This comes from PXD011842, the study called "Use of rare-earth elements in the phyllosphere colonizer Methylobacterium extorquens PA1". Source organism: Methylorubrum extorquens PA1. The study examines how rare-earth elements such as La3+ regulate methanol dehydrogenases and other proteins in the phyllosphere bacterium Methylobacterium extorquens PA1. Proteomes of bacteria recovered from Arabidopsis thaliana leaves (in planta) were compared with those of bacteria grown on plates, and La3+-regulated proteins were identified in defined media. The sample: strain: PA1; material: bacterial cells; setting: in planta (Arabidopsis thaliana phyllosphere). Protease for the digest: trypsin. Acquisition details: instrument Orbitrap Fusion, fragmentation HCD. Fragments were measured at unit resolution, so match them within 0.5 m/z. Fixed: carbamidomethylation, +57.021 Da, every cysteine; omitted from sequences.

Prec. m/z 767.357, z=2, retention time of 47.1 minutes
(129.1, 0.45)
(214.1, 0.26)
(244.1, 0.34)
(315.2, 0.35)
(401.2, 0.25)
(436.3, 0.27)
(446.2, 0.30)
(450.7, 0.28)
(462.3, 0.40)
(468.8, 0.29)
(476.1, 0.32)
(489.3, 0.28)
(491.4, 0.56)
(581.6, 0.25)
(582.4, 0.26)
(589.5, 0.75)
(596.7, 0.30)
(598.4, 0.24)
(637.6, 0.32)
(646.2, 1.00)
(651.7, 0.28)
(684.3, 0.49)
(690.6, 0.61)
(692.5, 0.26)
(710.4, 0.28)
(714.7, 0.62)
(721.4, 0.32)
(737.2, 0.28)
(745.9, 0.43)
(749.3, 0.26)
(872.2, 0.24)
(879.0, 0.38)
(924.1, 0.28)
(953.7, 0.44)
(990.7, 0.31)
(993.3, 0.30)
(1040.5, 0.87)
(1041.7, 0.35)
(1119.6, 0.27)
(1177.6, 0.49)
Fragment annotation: y5 (491.4) | y7 (721.4) | y9 (953.7) | y10 (1040.5) | y11 (1177.6) | y11²⁺ (589.5) | y12²⁺ (646.2) | y13²⁺ (710.4) | b2 (244.1) | b5 (581.6) | y1-H2O (129.1) | y10+i (1041.7)
First choice: (+43.01)-AEIHSMTTEGGVMK (confidence 45%)
Measured neutral mass: 1532.699 Da